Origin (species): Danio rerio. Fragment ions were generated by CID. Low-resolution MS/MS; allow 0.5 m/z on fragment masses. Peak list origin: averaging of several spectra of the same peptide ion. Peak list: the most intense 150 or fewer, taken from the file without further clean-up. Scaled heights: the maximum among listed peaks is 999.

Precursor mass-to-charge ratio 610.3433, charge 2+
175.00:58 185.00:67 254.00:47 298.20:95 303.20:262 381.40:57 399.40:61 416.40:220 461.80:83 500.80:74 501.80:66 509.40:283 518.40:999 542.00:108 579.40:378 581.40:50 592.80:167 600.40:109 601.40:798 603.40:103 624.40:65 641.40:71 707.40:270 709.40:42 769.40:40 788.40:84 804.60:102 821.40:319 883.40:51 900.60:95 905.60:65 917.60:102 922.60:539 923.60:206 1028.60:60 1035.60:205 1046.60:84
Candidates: {"AILTNQYIQR": "confident"}
Explained intensity: 83%
Annotation: y8++ (518.40), precursor-H2O++ (601.40), y7 (922.60), y4 (579.40), y6 (821.40), y8-H2O++ (509.40), y5 (707.40), y2 (303.20), y3 (416.40), y7 iso1 (923.60), y8 (1035.60), b7 (804.60), b8 (917.60), b3 (298.20), b8-NH3 (900.60), y7++ (461.80), b6 (641.40), b2 (185.00), y7-NH3 (905.60), b6-NH3 (624.40), b9-NH3 (1028.60), y1 (175.00), b4-H2O (381.40)